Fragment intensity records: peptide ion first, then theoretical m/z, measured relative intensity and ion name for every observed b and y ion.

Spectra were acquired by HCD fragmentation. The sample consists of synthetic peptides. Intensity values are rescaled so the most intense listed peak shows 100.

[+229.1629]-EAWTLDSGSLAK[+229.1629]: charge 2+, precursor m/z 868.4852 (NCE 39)
359.21 100 b1
376.28 67 y1
430.25 88 b2
447.31 43 y2
560.40 12 y3
616.33 48 b3
647.43 13 y4
689.38 9 y11²⁺
704.45 16 y5
717.38 38 b4
791.48 50 y6
830.46 13 b5
906.51 28 y7
945.49 41 b6
1019.59 15 y8
1032.52 6 b7
1089.54 4 b8
1120.64 18 y9
1176.57 10 b9
1289.66 7 b10
1306.72 8 y10
1360.69 3 b11
1377.76 7 y11

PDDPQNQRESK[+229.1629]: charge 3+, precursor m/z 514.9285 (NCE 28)
213.09 12 b2
328.11 27 b3
374.73 2 y4²⁺
438.76 3 y5²⁺
463.31 1 y2
476.22 1 b8²⁺
495.78 6 y6²⁺
553.23 1 b5
559.81 4 y7²⁺
592.35 1 y3
608.34 100 y8²⁺
665.85 43 y9²⁺
723.36 45 y10²⁺

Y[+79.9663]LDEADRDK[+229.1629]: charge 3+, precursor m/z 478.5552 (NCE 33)
324.21 6 y3²⁺
357.12 4 b2
376.28 4 y1
381.72 4 y4²⁺
417.24 14 y5²⁺
481.76 23 y6²⁺
491.30 2 y2
539.27 100 y7²⁺
595.81 21 y8²⁺

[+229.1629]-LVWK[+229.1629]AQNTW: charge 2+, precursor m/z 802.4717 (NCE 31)
205.10 4 y1
306.14 7 y2
343.25 66 b1
420.19 2 y3
442.32 60 b2
493.33 37 b4²⁺
528.85 29 b5²⁺
548.25 2 y4
592.88 59 b6²⁺
619.28 1 y5
628.40 21 b3
631.35 2 y8²⁺
649.90 100 b7²⁺
700.43 92 b8²⁺
976.54 26 y6
985.66 11 b4
1056.70 8 b5
1162.62 43 y7
1184.76 7 b6
1261.69 37 y8
1298.80 4 b7

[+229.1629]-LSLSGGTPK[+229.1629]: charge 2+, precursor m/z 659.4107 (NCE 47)
316.20 20 y4²⁺
343.25 72 b1
376.28 33 y1
430.29 69 b2
473.33 100 y2
543.37 17 b3
574.38 5 y3
630.40 12 b4
631.40 6 y4
687.42 11 b5
688.42 9 y5
744.45 17 b6
775.45 7 y6
845.49 6 b7
888.54 1 y7
975.57 3 y8

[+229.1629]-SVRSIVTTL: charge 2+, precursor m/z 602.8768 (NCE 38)
132.10 27 y1
233.15 100 y2
317.20 15 b1
330.21 46 b4²⁺
334.20 12 y3
386.75 40 b5²⁺
416.27 12 b2
436.28 52 b6²⁺
486.81 65 b7²⁺
537.33 63 b8²⁺
572.37 17 b3
659.40 4 b4
772.49 11 b5
789.48 3 y7
871.56 14 b6
888.55 5 y8
972.60 10 b7
1073.65 3 b8

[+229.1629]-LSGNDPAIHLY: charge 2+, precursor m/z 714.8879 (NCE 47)
182.08 2 y1
295.17 2 y2
343.25 28 b1
430.29 15 b2
432.22 4 y3
487.31 11 b3
601.35 21 b4
716.38 100 b5
813.43 11 b6
884.47 22 b7
997.55 2 b8

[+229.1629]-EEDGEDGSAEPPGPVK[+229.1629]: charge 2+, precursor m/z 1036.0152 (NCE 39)
359.21 16 b1
376.28 36 y1
488.26 14 b2
572.40 23 y3
603.28 43 b3
629.42 29 y4
660.30 6 b4
726.47 44 y5
789.35 13 b5
823.52 100 y6
904.37 38 b6
952.57 3 y7
961.39 6 b7
1048.43 14 b8
1119.46 17 b9
1167.66 5 y10
1248.51 36 b10
1345.56 3 b11
1499.63 2 b13

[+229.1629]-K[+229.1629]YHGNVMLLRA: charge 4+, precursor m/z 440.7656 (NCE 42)
246.16 8 y2
294.22 39 b1²⁺
296.52 27 b3³⁺
315.53 11 b4³⁺
351.72 1 y6²⁺
353.54 15 b5³⁺
359.24 27 y3
375.75 100 b2²⁺
444.28 38 b3²⁺
472.32 61 y4
472.79 35 b4²⁺
529.81 54 b5²⁺
579.35 2 b6²⁺
587.43 9 b1
603.36 38 y5
702.43 9 y6
750.49 3 b2
816.48 2 y7
873.50 3 y8

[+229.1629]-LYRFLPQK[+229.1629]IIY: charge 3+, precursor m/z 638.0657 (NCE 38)
295.17 41 y2
331.71 64 b3²⁺
343.25 44 b1
405.25 32 b4²⁺
461.79 38 b5²⁺
495.81 41 y6²⁺
506.32 31 b2
574.34 12 b7²⁺
662.42 13 b3
752.97 26 b8²⁺
765.51 38 y4
785.47 33 y10²⁺
809.52 17 b9²⁺
893.57 22 y5
922.57 29 b5
990.62 100 y6

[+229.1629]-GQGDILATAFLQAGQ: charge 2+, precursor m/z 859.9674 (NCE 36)
147.08 29 y1
204.10 25 y2
275.14 16 y3
287.19 3 b1
403.19 8 y4
415.25 5 b2
472.27 3 b3
516.28 3 y5
587.30 62 b4
700.38 100 b5
813.47 57 b6
884.50 44 b7
985.55 25 b8
1056.59 47 b9
1203.66 30 b10
1316.74 8 b11
1444.80 3 b12

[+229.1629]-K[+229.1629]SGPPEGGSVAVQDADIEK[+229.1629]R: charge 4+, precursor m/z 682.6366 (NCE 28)
266.69 50 y2²⁺
366.24 25 b3²⁺
387.76 100 y4²⁺
480.79 100 y6²⁺
527.82 25 b6²⁺
713.41 25 b11²⁺
884.49 25 b14²⁺

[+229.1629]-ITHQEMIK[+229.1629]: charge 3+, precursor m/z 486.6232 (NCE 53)
291.18 7 b3²⁺
343.25 100 b1
355.21 7 b4²⁺
376.28 53 y1
444.30 85 b2
489.36 17 y2
581.36 17 b3
620.40 5 y3
709.42 1 b4
749.44 1 y4

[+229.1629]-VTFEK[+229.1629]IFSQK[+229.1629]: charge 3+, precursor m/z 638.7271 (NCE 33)
329.24 67 b1
376.28 33 y1
532.33 67 b5²⁺
588.87 100 b6²⁺
591.37 67 y3
604.89 67 y6²⁺
662.41 67 b7²⁺
706.40 33 b4
738.43 67 y4
742.95 33 y8²⁺
793.47 100 y9²⁺